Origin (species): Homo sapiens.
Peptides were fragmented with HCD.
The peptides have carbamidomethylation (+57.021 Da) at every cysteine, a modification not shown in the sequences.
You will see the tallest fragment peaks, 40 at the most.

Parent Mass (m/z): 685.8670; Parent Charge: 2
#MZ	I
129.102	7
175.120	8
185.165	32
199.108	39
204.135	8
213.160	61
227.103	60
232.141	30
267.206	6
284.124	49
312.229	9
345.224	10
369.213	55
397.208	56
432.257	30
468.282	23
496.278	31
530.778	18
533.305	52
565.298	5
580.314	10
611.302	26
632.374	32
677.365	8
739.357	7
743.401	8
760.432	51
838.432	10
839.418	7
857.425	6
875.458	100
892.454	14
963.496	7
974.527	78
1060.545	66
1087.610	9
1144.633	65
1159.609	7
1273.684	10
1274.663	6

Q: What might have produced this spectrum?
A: PEGLVDQVTSIGR
Assignment confidence: confident, 99%
Other contenders: none

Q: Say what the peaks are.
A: y1 at 175.120 | y2 at 232.141 | y3 at 345.224 | y4 at 432.257 | y5 at 533.305 | y6 at 632.374 | y7 at 760.432 | y8 at 875.458 | y9 at 974.527 | y10 at 1087.610 | y11 at 1144.633 | y12 at 1273.684 | b2 at 227.103 | b3 at 284.124 | b4 at 397.208 | b5 at 496.278 | b6 at 611.302 | b7 at 739.357 | b8 at 838.432 | y7-17 at 743.401 | a2 at 199.108 | a4 at 369.213 | a5 at 468.282 | int LV-28 at 185.165 | int LV at 213.160

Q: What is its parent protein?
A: Hydroperoxide isomerase ALOXE3 (ALOXE3, Q9BYJ1), residues 458 to 470.

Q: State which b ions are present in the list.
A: b2, b3, b4, b5, b6, b7 and b8.

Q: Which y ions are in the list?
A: y1, y2, y3, y4, y5, y6, y7, y8, y9, y10, y11 and y12.